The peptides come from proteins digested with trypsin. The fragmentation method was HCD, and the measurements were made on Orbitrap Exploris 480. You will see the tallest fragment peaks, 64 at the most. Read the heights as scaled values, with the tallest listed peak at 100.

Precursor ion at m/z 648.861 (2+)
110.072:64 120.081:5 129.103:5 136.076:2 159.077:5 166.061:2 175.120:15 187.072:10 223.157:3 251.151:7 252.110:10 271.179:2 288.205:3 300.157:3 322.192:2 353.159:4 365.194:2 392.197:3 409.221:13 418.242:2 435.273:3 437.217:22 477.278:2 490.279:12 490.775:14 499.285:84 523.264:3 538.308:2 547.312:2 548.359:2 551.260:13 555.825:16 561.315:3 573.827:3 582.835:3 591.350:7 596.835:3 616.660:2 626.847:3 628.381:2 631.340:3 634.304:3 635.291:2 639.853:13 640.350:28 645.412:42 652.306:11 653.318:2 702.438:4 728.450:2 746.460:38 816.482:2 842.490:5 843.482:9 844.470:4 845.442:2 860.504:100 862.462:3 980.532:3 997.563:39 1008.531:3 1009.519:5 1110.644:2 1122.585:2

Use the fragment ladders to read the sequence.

The neutral mass calculated from the precursor m/z 648.861 and charge 2+ is 1295.707 Da.

y fragments, read from the C-terminus, starting with one water and one proton (19.018):
y1 175.120: +156.102 = R
y2 288.205: +113.085 = L/I
y3 435.273: +147.068 = F
y4 548.359: +113.086 = L/I
y5 645.412: +97.053 = P
y6 746.460: +101.048 = T
y7 860.504: +114.044 = N
y8 997.563: +137.059 = H
y9 1110.644: +113.081 = L/I
Remaining mass between the last y ion and MH+: 186.07 = a gap (could be W, or A + D, or E + G, in either order)

b ladder as read from the N-terminus, with a proton (1.007) as the base:
b ion 187.072: +186.065 = a gap (could be W, or A + D, or E + G, in either order)
b ion 300.157: +113.085 = L/I
b ion 437.217: +137.060 = H
b ion 551.260: +114.043 = N
b ion 652.306: +101.046 = T
b ion 1009.519: +357.213 = an unassigned stretch
Beyond the last b ion, up to the whole peptide (MH+, less water): 269.19 = a gap (could be L/I + R, in either order)

Result: <186.065>LHNTPLFLR, incomplete where a mass is shown. Leu and Ile weigh the same, so both are written L.

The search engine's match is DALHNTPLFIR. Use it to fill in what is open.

DA accounts for the 186.065 gap (calc. 186.064).
Calculated mass 1295.699 Da; observed 1295.707 Da.

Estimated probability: 99%
Assignments: {"860.504": "y7", "499.285": "y8^2", "110.072": "imm H", "645.412": "y5", "997.563": "y8", "746.460": "y6", "640.350": "precursor-17^2", "437.217": "b4", "555.825": "y9^2", "175.120": "y1", "490.775": "y8-17^2", "551.260": "b5", "639.853": "precursor-18^2", "409.221": "a4", "490.279": "y8-18^2", "652.306": "b6", "187.072": "b2", "252.110": "int HN", "843.482": "y7-17", "591.350": "y10^2", "251.151": "int LH", "1009.519": "b9", "842.490": "y7-18", "159.077": "a2", "120.081": "imm F", "353.159": "int HNT", "523.264": "a5", "288.205": "y2", "435.273": "y3", "582.835": "y10-17^2", "223.157": "int LH-28", "980.532": "y8-17", "634.304": "b6-18", "300.157": "b3", "728.450": "y6-18", "271.179": "y2-17", "1110.644": "y9", "547.312": "y9-17^2", "628.381": "y5-17", "548.359": "y4", "322.192": "int ALH", "365.194": "int LHN"}